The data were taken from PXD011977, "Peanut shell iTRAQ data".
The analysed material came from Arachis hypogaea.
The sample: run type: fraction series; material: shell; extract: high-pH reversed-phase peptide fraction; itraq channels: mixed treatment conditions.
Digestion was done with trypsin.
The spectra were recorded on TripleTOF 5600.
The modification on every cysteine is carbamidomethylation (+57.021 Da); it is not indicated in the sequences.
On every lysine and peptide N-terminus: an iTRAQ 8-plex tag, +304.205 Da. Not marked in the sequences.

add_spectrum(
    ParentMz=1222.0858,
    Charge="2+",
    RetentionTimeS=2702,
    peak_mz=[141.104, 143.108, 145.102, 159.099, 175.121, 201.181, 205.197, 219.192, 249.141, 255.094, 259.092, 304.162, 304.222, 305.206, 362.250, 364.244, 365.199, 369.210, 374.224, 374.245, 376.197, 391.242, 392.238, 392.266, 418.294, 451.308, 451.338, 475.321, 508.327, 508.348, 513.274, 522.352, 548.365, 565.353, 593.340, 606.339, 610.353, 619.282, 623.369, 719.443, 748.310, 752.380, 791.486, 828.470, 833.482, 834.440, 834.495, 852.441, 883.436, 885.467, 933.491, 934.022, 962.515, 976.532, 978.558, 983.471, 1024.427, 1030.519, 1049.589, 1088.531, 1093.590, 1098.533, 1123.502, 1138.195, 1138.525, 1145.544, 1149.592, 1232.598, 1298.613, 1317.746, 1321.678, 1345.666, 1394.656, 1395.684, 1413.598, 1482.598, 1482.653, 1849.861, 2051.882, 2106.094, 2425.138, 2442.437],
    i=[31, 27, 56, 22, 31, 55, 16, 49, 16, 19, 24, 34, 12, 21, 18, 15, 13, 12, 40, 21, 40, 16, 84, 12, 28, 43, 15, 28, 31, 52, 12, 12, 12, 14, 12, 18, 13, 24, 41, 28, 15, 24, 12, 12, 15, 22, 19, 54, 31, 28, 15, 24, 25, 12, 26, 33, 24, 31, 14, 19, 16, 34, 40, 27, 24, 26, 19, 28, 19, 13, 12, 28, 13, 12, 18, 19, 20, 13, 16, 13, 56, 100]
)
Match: SPTFDMDLSDFMEDGK [almost certain, 99%]
PTMs: only the fixed ones
Chemical formula: C92[13C]14H163N23[15N]2O36S2
Calculated monoisotopic mass: 2442.1544 Da
Backbone bonds with an ion: 12 of 15
Peak assignments:
- y1, 451.308
- y2, 508.348
- y3, 623.369
- y4, 752.380
- y5, 883.436
- y6, 1030.519
- y7, 1145.544
- y8, 1232.598
- y9, 1345.666
- y15, 2051.882
- b1, 392.238
- b5, 852.441
- b6, 983.471
- b7, 1098.533
- b9, 1298.613
- b10, 1413.598
- y3-NH3, 606.339
- b5-H2O, 834.440
- b10-H2O, 1395.684
- a1, 364.244
- whole tag, 305.206